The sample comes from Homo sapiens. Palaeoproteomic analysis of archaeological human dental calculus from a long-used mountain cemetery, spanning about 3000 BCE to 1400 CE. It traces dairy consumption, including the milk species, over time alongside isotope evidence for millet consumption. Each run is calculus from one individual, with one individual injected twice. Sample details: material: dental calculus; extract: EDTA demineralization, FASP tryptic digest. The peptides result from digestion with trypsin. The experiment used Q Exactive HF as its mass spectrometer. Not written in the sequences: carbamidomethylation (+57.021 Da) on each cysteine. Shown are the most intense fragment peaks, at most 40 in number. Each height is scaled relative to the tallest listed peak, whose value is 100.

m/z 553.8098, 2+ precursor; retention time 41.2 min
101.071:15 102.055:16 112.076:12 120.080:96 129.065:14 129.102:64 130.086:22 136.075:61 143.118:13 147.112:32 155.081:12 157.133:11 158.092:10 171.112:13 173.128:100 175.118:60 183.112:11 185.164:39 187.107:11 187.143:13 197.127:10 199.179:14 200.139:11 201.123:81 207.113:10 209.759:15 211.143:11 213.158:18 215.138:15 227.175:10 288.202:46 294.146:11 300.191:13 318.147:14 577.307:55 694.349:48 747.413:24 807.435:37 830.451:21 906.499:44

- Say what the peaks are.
  175.118	y(1)
288.202	y(2)
694.349	y(6)
807.435	y(7)
906.499	y(8)
201.123	b(2)
300.191	b(3)
158.092	y(1)-NH3
183.112	b(2)-H2O
173.128	a(2)
101.071	internal GA-CO
129.065	internal GA
143.118	internal LG-CO
171.112	internal LG
185.164	internal VL-CO
213.158	internal VL
136.075	immonium Y

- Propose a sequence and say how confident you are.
  TVVLGAYDLR 90%

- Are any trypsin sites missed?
  No missed cleavages.